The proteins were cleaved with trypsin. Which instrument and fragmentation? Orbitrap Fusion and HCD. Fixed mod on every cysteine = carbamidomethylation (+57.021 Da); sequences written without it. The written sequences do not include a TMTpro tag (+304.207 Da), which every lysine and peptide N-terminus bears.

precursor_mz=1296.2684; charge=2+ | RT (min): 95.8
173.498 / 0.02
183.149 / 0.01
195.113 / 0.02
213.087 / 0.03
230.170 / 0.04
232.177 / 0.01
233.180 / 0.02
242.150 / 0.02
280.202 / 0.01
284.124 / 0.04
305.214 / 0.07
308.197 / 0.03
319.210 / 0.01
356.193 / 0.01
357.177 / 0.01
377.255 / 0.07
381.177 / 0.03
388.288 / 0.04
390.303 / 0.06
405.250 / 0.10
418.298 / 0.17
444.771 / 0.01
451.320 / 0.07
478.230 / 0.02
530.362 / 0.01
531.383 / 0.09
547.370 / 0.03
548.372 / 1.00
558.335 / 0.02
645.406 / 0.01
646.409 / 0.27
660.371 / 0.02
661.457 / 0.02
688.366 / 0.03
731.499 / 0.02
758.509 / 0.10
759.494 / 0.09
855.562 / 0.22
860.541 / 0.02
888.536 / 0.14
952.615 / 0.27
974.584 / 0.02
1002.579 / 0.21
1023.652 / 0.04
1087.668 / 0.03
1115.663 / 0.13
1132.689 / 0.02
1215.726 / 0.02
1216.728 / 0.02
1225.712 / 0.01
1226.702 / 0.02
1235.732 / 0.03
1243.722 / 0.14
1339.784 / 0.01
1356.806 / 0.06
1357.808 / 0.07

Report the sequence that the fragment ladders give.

Precursor m/z = 1296.2684, charge = 2+, neutral mass = 2590.522 Da.

Take water plus a proton (19.018) as the start and read the y series from the C-terminus:
y1 451.320: +432.302 = K(+304.21)
y2 548.372: +97.052 = P
y3 661.457: +113.085 = L/I
y4 758.509: +97.052 = P
y5 855.562: +97.053 = P
y6 952.615: +97.053 = P
y7 1023.652: +71.037 = A
y9 1235.732: +212.080 = a gap, perhaps D + P
MH+ - last y ion: 1355.80 = a gap (residues unknown)

We read the b series from the N-terminus, starting from a proton (1.007):
b1 418.298: +417.291 = L/I with the terminal +304.21
b2 531.383: +113.085 = L/I
b3 646.409: +115.026 = D
b4 759.494: +113.085 = L/I
b5 888.536: +129.042 = E
b6 1002.579: +114.043 = N
b7 1115.663: +113.084 = L/I
b8 1243.722: +128.059 = Q
b9 1356.806: +113.084 = L/I

These steps get as far as LLDLENLQL[212.080]APPPLPK, leaving the gaps open. Leu and Ile weigh the same, so both are written L.

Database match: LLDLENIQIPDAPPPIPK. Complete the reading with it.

212.080 Da is PD, whose residues add up to 212.080.
Total: 2590.523 Da calculated, 2590.522 Da from the precursor.

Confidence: 99%
Ion assignments: 195.113 int. PP; 213.087 int. PD; 242.150 int. IQ; 284.124 int. PDA; 305.214 tag ion; 308.197 int. PPI; 356.193 int. NIQ; 357.177 int. LEN; 381.177 int. PDAP; 390.303 a1; 405.250 int. PPPI; 418.298 b1; 451.320 y1; 478.230 int. PDAPP; 530.362 y2-H2O; 531.383 b2; 548.372 y2; 646.409 b3; 661.457 y3; 731.499 a4; 758.509 y4; 759.494 b4; 855.562 y5; 860.541 a5; 888.536 b5; 952.615 y6; 974.584 a6; 1002.579 b6; 1023.652 y7; 1087.668 a7; 1115.663 b7; 1215.726 a8; 1216.728 a8 isotope; 1225.712 b8-H2O; 1226.702 b8-NH3; 1235.732 y9; 1243.722 b8; 1339.784 b9-NH3; 1356.806 b9; 1357.808 b9 isotope